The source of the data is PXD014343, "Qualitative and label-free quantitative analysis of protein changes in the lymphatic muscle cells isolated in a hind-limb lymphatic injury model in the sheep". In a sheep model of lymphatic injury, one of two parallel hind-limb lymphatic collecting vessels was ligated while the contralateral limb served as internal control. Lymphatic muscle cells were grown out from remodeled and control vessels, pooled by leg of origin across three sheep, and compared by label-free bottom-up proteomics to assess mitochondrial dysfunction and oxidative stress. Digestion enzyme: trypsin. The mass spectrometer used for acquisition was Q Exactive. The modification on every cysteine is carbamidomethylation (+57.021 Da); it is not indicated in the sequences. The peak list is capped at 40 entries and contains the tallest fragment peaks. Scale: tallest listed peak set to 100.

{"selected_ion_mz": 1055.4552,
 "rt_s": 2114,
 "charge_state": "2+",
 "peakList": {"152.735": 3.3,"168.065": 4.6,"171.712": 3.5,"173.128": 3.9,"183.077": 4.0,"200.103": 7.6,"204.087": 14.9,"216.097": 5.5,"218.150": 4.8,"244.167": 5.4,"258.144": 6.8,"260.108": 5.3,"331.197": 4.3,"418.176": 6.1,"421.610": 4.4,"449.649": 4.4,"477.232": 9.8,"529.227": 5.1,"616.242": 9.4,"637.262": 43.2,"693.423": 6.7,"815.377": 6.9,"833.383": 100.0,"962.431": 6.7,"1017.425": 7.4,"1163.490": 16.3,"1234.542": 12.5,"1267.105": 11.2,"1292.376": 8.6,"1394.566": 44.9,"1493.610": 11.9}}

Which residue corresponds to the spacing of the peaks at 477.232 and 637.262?
A residue mass of 160.031, that of cysteine (C) with carbamidomethylation, matches the observed gap of 160.030.

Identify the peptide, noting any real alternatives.
AQSGLCVCASNEPVCGSDAK
P(correct): 0.99

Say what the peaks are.
183.077 b2-NH3, 200.103 b2, 216.097 int(QS), 218.150 y2, 258.144 int(SGL), 260.108 int(CV), 418.176 int(SGLC), 477.232 y5, 616.242 int(PVCGSD), 637.262 y6, 815.377 y8-H2O, 833.383 y8, 962.431 y9, 1017.425 b10-NH3, 1163.490 y11, 1234.542 y12, 1394.566 y13